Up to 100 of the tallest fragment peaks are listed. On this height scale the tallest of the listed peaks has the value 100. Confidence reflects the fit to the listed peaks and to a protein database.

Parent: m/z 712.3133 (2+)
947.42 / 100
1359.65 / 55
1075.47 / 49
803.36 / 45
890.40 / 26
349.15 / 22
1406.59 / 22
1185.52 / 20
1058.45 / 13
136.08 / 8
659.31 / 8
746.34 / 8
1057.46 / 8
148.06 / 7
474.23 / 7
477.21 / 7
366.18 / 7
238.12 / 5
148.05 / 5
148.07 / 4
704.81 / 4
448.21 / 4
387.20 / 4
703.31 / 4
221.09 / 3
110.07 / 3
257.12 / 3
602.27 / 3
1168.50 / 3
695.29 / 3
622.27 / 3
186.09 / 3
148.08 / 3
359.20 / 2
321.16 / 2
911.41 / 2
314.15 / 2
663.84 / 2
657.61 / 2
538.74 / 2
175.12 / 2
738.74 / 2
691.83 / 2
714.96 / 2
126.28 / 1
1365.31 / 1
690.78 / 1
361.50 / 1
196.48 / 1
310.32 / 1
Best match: YGQQGSGSGQSPS[Formyl]R
Confidence: 0.55
Other contenders: YGQQGSGSGQS[Formyl]PSR, probability 0.35
The doubt is over which residue is modified.
From protein: Hornerin (HRNR, Q86YZ3)
Labelled peaks, taking the likeliest candidate:
947.42: y(10)
1075.47: y(11)
803.36: y(8)
890.40: y(9)
349.15: b(3)
1185.52: y(12)-18
1058.45: y(11)-17
136.08: imm. Y
659.31: y(6)
746.34: y(7)
1057.46: y(11)-18
474.23: y(4)
477.21: b(4)
387.20: y(3)
703.31: precursor-18^2
221.09: b(2)
257.12: internal QQ
602.27: y(12)^2
622.27: y(13)-17^2
186.09: internal GQ
321.16: a(3)
314.15: internal GQQ
175.12: y(1)

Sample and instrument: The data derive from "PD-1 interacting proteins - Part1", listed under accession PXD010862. The biological material was derived from Mus musculus. Sample conditions: material: CD4+ effector T cells; extract: Strep-Tactin affinity purification of PD-1 complexes. enzyme=trypsin. Acquired on Orbitrap Fusion Lumos. Processing: isotope clusters collapsed and converted to charge 1; other peaks left as measured.